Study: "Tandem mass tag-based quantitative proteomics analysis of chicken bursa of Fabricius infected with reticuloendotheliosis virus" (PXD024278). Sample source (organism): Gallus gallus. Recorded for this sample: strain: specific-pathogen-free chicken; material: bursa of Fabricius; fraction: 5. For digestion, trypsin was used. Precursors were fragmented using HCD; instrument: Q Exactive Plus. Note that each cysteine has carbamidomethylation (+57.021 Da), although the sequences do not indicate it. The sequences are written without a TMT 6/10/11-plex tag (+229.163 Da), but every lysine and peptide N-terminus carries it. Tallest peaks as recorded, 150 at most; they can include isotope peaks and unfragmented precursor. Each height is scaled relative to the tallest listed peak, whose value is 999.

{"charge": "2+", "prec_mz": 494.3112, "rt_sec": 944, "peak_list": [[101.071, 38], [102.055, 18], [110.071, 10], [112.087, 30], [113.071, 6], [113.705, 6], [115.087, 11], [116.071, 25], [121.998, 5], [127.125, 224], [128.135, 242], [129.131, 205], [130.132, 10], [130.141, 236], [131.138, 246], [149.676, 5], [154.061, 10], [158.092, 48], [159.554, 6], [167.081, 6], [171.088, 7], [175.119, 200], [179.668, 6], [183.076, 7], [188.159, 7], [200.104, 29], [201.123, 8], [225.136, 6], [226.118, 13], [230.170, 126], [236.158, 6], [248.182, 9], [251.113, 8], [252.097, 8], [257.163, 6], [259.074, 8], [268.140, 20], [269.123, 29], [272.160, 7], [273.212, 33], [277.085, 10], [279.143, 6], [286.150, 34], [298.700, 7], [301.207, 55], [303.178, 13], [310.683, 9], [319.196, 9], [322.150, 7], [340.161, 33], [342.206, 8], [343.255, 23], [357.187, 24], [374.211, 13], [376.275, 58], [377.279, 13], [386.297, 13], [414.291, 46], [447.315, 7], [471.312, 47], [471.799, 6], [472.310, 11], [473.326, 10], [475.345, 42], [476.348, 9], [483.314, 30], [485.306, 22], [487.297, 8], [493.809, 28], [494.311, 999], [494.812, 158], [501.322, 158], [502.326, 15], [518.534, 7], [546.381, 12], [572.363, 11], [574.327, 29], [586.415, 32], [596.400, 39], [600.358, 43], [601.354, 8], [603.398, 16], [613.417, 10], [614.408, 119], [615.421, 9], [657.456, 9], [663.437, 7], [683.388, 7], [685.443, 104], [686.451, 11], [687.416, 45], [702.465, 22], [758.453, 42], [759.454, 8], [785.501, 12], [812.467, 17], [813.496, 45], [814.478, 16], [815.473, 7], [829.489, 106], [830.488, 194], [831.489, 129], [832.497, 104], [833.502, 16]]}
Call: ALSIAQR
Certainty: 0.60
Other contenders: ALSLAQR - 0.40
Leucine and isoleucine cannot be told apart here.
Observed mass: 986.608 Da
Identified fragments (best match):
  175.119 y1 +R
  303.178 y2 +Q
  374.211 y3 +A
  487.297 y4 +I
  574.327 y5 +S
  687.416 y6 +L
  301.207 b1 +A
  414.291 b2 +L
  501.322 b3 +S
  614.408 b4 +I
  685.443 b5 +A
  813.496 b6 +Q
  158.092 y1-NH3
  286.150 y2-NH3
  357.187 y3-NH3
  483.314 b3-H2O
  596.400 b4-H2O
  273.212 a1
  386.297 a2
  473.326 a3
  586.415 a4
  785.501 a6
  485.306 prec-H2O++
  494.311 prec++
  200.104 AQ internal
  201.123 LS internal
  272.160 SIA internal
  101.071 immonium Q
  112.087 immonium R-NH3
  230.170 whole tag
  127.125 reporter
  128.135 reporter
  129.131 reporter
  130.132 reporter
  130.141 reporter
  131.138 reporter
  494.812 prec++ 13C
  502.326 b3 13C
  686.451 b5 13C